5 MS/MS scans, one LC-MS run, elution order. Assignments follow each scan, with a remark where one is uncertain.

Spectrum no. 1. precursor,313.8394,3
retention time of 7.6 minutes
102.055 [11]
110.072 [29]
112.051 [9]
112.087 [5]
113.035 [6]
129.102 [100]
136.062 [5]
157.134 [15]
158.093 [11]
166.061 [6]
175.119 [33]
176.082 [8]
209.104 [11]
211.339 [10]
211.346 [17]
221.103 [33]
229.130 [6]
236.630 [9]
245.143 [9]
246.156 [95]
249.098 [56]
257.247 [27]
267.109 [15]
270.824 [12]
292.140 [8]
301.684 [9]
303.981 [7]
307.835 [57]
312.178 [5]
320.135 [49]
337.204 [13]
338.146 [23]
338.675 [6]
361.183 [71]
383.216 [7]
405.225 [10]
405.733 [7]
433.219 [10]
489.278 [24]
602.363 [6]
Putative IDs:
#1 EHALKDAR	0.65
#2 EHAIKDAR	0.30
Observed mass: 938.496 Da
Peak identities for the first candidate: 175.119 y1, 246.156 y2, 361.183 y3, 489.278 y4, 245.143 y4^2+, 602.363 y5, 301.684 y5^2+, 337.204 y6^2+, 405.733 y7^2+, 270.824 y7^3+, 267.109 b2, 338.146 b3, 158.093 y1-NH3, 229.130 y2-NH3, 236.630 y4-NH3^2+, 249.098 b2-H2O, 320.135 b3-H2O, 433.219 b4-H2O, 338.675 b6-H2O^2+, 102.055 a1, 307.835 precursor-H2O^3+, 209.104 int HA, 110.072 immonium H, 112.087 immonium R-NH3

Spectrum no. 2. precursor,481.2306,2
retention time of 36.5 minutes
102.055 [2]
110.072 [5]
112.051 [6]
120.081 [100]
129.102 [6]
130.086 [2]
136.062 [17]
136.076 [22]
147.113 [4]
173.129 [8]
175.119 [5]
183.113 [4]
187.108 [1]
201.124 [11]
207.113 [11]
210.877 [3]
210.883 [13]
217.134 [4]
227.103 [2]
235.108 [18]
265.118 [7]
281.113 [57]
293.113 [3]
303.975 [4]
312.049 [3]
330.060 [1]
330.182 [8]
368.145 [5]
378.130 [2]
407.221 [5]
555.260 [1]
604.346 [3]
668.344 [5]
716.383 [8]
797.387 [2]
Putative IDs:
#1 YEIM(+15.99)NFK picked at isotope +1	0.80
Observed mass: 960.447 Da (M+1 peak)
Peak identities: 147.113 y1, 555.260 y4, 668.344 y5, 797.387 y6, 293.113 b2, 129.102 y1-H2O, 130.086 y1-NH3, 604.346 y5-CH4SO, 265.118 a2, 102.055 immonium E, 120.081 immonium F, 136.076 immonium Y

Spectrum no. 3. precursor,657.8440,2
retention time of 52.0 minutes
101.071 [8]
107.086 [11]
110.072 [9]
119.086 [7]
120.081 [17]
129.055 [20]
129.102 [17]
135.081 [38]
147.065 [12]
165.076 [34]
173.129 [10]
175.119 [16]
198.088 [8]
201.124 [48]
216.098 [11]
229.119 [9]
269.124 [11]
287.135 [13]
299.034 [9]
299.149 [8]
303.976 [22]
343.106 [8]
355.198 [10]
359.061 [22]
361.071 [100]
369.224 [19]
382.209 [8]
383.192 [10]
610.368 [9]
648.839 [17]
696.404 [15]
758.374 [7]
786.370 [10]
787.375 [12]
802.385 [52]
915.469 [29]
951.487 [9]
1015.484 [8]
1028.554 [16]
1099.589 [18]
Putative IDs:
#1 QSALISW(+31.99)QPPR	0.85
Observed mass: 1313.673 Da; Stretches of unproven order: Q1-S2, S6-Q8
Peak identities: 175.119 y1, 369.224 y3, 802.385 y6, 915.469 y7, 1028.554 y8, 1099.589 y9, 216.098 b2, 287.135 b3, 198.088 b2-H2O, 269.124 b3-H2O, 382.209 b4-H2O, 383.192 b4-NH3, 101.071 a1, 648.839 precursor-H2O^2+

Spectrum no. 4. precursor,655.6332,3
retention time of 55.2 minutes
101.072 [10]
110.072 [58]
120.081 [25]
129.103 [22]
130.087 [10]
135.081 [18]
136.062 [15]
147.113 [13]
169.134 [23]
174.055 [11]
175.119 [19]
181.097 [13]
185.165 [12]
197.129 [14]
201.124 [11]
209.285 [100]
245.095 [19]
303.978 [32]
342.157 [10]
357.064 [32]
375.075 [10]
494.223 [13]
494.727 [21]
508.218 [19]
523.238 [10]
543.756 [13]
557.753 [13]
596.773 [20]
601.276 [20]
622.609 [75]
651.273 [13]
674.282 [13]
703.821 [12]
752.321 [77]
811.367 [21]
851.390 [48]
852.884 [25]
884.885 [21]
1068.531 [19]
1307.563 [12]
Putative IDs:
#1 VPM(+15.99)NTVDFGHVTEEW(+31.99)R	0.85
Observed mass: 1963.878 Da; Stretches of unproven order: N4-T5, E13-W15
Peak identities: 175.119 y1, 651.273 y4, 752.321 y5, 851.390 y6, 494.727 y7^2+, 523.238 y8^2+, 596.773 y9^2+, 1307.563 y10, 703.821 y11^2+, 811.367 y13^2+, 884.885 y14^2+, 622.609 y15^3+, 197.129 b2, 557.753 b10^2+, 852.884 y14-CH4SO^2+, 169.134 a2, 201.124 int TV, 245.095 int PM(+15.99), 342.157 int FGH, 674.282 int PM(+15.99)NTVD, 110.072 immonium H, 120.081 immonium F

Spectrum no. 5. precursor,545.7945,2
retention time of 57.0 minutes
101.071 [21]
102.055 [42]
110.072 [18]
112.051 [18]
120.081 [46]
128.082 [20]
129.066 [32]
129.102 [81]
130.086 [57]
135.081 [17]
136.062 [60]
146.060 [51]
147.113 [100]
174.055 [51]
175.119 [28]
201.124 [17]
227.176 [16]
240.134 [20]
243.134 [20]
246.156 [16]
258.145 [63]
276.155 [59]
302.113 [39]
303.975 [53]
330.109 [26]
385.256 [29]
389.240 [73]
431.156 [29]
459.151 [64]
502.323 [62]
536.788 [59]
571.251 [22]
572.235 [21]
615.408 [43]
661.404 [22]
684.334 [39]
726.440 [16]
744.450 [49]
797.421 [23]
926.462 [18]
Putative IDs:
#1 QW(+31.99)ELLLEK	0.90
Observed mass: 1089.574 Da; Stretches of unproven order: Q1-W2
Peak identities: 147.113 y1, 276.155 y2, 389.240 y3, 502.323 y4, 615.408 y5, 744.450 y6, 129.102 y1-H2O, 130.086 y1-NH3, 258.145 y2-H2O, 726.440 y6-H2O, 330.109 b2-NH3, 459.151 b3-NH3, 571.251 b4-H2O, 572.235 b4-NH3, 684.334 b5-H2O, 797.421 b6-H2O, 926.462 b7-H2O, 101.071 a1, 536.788 precursor-H2O^2+, 227.176 int LL, 243.134 int EL, 102.055 immonium E

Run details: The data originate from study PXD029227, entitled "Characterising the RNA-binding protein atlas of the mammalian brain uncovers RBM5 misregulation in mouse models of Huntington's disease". In terms of species, the sample is from Mus musculus. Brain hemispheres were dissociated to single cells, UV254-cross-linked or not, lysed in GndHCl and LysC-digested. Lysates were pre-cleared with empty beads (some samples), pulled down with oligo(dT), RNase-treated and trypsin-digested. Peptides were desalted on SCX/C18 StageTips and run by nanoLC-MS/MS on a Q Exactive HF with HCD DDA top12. Experimental condition: material: brain hemisphere dissociated cells; genotype: wild type (R6/2 littermate); treatment: not cross-linked; extract: oligo(dT) pull-down of RNA-bound peptides; method: Q Exactive HF, C18 nanoLC, DDA. Proteolysis: trypsin. MS2 fragmentation method: HCD.